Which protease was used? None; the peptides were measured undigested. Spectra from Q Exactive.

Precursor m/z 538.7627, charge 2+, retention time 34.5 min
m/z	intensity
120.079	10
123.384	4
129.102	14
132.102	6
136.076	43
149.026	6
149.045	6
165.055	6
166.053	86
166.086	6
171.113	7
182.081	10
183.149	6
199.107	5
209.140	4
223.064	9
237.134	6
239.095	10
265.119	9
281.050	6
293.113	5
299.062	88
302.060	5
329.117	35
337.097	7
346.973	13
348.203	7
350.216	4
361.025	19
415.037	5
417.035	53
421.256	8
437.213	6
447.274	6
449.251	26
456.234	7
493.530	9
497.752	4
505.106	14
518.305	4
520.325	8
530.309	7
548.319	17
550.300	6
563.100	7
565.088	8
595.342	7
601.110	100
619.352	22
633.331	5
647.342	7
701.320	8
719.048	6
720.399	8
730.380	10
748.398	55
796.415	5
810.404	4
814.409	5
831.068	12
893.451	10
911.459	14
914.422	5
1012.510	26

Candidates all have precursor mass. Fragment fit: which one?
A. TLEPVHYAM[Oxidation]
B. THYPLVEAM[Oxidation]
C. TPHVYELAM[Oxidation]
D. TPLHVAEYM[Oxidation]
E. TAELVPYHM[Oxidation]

D: TPLHVAEYM[Oxidation]. Compare the matched b and y ions: 3 for A, 3 for B, 4 for C, 9 for D and 3 for E.

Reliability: confident, 99%
Peak annotations: 166.05 is y1; 329.12 is y2; 199.11 is b2; 449.25 is b4; 548.32 is b5; 619.35 is b6; 748.40 is b7; 911.46 is b8; 456.23 is b8++; 265.12 is y2-CH4SO; 701.32 is y6-CH4SO; 814.41 is y7-CH4SO; 530.31 is b5-H2O; 730.38 is b7-H2O; 893.45 is b8-H2O; 171.11 is a2; 421.26 is a4; 520.33 is a5; 720.40 is a7; 348.20 is internal PLH; 350.22 is internal LHV; 437.21 is internal HVAE; 447.27 is internal PLHV; 518.31 is internal PLHVA; 136.08 is Imm-Y